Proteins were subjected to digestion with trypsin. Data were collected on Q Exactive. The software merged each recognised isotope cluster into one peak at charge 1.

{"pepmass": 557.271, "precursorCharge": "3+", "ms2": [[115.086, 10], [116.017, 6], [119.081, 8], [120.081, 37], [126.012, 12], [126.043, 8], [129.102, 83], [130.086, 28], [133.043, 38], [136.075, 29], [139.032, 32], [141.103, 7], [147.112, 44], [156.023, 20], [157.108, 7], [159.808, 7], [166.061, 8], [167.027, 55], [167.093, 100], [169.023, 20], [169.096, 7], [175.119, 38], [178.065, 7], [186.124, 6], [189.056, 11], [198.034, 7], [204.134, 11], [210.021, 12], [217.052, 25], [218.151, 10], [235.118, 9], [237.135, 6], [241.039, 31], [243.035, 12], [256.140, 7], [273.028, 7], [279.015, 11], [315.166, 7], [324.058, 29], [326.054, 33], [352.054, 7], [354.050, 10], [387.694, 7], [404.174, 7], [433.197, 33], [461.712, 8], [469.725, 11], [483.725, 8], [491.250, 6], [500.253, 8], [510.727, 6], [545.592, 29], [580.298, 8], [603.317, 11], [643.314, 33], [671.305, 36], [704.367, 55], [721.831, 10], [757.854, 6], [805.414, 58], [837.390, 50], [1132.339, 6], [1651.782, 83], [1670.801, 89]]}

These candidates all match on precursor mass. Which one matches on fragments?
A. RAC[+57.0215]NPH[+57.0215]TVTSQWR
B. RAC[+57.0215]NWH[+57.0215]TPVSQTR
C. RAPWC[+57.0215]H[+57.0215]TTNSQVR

C: RAPWC[+57.0215]H[+57.0215]TTNSQVR.

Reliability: 0.90
Annotation: Imm-C(cam) at 133.04 | y1-H2O at 157.11 | y1 at 175.12 | b4^2+ at 256.14 | b6^2+ at 433.20 | b7^2+ at 483.73 | y8-H2O^2+ at 491.25 | y8^2+ at 500.25 | y5 at 603.32 | a5 at 643.31 | b5 at 671.31 | y6 at 704.37 | y11^2+ at 721.83 | y7 at 805.41